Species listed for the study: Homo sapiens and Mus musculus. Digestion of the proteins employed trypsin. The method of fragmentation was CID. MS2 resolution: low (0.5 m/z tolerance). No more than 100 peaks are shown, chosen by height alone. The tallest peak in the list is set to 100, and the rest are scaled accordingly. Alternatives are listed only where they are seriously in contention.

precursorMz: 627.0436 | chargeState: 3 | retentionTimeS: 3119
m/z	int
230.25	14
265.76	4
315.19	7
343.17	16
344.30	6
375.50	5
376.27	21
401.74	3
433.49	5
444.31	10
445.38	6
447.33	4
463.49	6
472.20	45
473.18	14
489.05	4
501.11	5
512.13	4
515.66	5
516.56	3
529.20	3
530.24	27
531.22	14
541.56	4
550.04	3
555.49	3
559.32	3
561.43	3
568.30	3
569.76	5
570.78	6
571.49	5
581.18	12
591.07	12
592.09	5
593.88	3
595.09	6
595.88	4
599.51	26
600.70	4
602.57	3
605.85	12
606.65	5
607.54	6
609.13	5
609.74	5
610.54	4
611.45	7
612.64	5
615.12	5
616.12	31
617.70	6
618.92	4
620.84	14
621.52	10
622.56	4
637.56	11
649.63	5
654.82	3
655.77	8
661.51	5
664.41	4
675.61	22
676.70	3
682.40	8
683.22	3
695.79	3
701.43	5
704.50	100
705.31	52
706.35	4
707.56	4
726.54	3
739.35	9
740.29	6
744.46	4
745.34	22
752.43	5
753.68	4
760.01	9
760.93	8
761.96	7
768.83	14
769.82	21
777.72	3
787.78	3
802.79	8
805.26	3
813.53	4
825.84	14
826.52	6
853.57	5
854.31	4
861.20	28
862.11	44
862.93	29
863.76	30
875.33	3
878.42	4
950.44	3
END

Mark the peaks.
y1 +K(+229.16) (376.27) | y3 +PG (530.24) | y11 2+ (599.51) | y12 2+ +L (655.77) | y13 2+ +P (704.50) | y14 2+ +E (768.83) | b1 +(+229.16)-L (343.17) | b2 +E (472.20) | b4 +PL (682.40) | b5 +G (739.35) | b8 +PGG (950.44) | b12 2+ (675.61) | y14-H2O 2+ (760.01) | a2 (444.31) | b2 13C (473.18) | b4 13C (683.22) | b5 13C (740.29)

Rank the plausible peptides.
* (+229.16)-LEPLGPGGVSGRPGK(+229.16)	99%

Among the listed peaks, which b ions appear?
b1, b2, b4, b5, b8 and b12.

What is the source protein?
Protein bassoon (Bsn, O88737, Mus musculus), residues 3263 to 3277.